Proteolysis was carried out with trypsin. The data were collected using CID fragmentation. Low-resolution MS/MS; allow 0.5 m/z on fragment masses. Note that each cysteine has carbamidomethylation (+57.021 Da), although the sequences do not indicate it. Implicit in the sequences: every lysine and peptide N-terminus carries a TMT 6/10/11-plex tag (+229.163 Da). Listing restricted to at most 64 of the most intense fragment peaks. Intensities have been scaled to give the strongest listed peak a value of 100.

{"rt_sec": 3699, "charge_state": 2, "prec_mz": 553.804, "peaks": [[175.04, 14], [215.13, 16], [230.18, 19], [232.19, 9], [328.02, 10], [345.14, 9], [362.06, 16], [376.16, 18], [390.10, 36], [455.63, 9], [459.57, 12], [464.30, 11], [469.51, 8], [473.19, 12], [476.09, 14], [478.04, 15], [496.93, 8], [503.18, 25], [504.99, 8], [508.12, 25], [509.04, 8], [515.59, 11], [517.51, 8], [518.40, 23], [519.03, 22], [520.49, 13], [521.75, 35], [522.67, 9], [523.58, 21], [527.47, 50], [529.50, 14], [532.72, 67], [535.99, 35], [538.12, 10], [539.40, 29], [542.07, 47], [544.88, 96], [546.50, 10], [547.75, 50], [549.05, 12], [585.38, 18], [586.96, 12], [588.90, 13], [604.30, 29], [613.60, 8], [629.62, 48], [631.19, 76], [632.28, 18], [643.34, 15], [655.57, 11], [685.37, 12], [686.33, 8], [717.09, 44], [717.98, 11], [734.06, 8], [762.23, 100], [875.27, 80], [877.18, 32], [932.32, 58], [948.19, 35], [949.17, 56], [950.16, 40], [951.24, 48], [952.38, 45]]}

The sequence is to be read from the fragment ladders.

Since the precursor at m/z 553.804 has charge 2+, its neutral mass is 1105.593 Da.

y ladder as read from the C-terminus, with water plus a proton (19.018) as the base:
y1 175.04: +156.02 = R
y3 345.14: +170.10 = a gap (could be A + V, or G + L/I, in either order)
y4 476.09: +130.95 = M
y5 604.30: +128.21 = Q
y6 717.09: +112.79 = L/I
Subtracting the last y ion from MH+: 389.51 = C(+57.02) with the terminal +229.16

The b series is read from the N-terminus and starts from a proton (1.007):
b1 390.10: +389.09 = C(+57.02) with the terminal +229.16
b2 503.18: +113.08 = L/I
b3 631.19: +128.01 = Q
b4 762.23: +131.04 = M
b5 875.27: +113.04 = L/I
b6 932.32: +57.05 = G
MH+ minus water minus the last b ion: 156.27 = R

The peptide assignment is CLQMIGR, for which the calculated mass is 1105.594 Da. The masses do not tell L from I, so that choice is not read from the ladders.

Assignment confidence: confident, 99%
Fragment matches: 175.04 -> y1, 345.14 -> y3, 476.09 -> y4, 604.30 -> y5, 717.09 -> y6, 390.10 -> b1, 503.18 -> b2, 631.19 -> b3, 762.23 -> b4, 875.27 -> b5, 932.32 -> b6, 328.02 -> y3-NH3, 362.06 -> a1, 544.88 -> precursor-H2O++, 632.28 -> b3 13C, 717.98 -> y6 13C